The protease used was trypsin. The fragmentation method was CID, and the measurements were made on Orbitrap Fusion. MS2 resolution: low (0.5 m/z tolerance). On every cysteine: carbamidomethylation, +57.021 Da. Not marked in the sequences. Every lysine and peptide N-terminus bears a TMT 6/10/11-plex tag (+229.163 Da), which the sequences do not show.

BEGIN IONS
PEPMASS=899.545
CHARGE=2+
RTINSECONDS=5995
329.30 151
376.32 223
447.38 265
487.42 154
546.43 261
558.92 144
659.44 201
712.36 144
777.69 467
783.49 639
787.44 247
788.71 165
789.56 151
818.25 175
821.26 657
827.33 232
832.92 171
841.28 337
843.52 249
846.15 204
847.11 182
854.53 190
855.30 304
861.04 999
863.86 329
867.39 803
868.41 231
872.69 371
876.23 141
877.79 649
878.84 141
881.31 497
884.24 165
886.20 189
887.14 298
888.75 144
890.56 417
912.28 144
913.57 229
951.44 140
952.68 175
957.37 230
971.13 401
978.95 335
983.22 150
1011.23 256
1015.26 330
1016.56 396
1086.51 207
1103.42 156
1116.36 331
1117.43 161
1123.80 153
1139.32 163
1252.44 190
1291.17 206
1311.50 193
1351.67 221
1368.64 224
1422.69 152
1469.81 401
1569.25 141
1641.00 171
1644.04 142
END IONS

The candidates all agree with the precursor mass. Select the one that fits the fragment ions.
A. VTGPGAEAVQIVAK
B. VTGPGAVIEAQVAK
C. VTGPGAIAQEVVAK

A.

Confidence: confident
Peak identities: 329.30 = b1, 376.32 = y1, 447.38 = y2, 487.42 = b3, 546.43 = y3, 659.44 = y4, 712.36 = b6, 787.44 = y5, 841.28 = b7, 890.56 = prec-H2O²⁺, 912.28 = b8, 957.37 = y7, 1086.51 = y8, 1311.50 = y11, 1351.67 = b12, 1368.64 = y12, 1422.69 = b13, 1469.81 = y13